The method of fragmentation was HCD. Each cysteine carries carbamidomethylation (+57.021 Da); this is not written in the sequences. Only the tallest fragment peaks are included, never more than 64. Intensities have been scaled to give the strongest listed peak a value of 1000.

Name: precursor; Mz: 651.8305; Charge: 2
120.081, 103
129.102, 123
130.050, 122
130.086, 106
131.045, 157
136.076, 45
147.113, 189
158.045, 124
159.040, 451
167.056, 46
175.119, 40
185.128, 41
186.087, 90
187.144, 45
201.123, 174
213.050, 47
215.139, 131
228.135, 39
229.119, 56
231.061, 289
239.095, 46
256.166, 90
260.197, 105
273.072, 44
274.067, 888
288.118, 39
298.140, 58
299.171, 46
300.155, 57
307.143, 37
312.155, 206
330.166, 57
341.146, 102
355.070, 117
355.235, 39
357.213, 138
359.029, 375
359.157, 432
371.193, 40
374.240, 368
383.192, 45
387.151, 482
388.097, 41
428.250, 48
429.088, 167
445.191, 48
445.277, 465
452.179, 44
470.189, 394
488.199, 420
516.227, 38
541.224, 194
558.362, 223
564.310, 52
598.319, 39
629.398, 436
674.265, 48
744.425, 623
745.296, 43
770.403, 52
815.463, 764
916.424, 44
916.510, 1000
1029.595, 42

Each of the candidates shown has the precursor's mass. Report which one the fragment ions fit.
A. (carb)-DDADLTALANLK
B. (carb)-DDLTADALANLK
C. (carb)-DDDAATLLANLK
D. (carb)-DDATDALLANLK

Selected: B, (carb)-DDLTADALANLK. Count the b and y ions that match: 11 for A, 16 for B, 9 for C and 9 for D.

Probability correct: 0.99
Ions assigned:
916.51 → y9
274.07 → b2
815.46 → y8
744.43 → y7
387.15 → b3
445.28 → y4
159.04 → b1
629.40 → y6
359.16 → a3
488.20 → b4
470.19 → b4-H2O
374.24 → y3
558.36 → y5
312.16 → internal DLT-H2O
541.22 → b5-H2O
147.11 → y1
201.12 → internal DL-CO
131.05 → a1
357.21 → y3-NH3
215.14 → internal LT
129.10 → y1-H2O
130.09 → y1-NH3
260.20 → y2
186.09 → internal AN
256.17 → internal ALA
300.16 → internal DAL
330.17 → internal DLT
229.12 → internal DL
674.27 → b6
428.25 → y4-NH3
299.17 → internal LAN
187.14 → internal LT-CO
745.30 → b7
1029.60 → y10
185.13 → internal AL
371.19 → internal ADAL
228.14 → internal NL
288.12 → internal TAD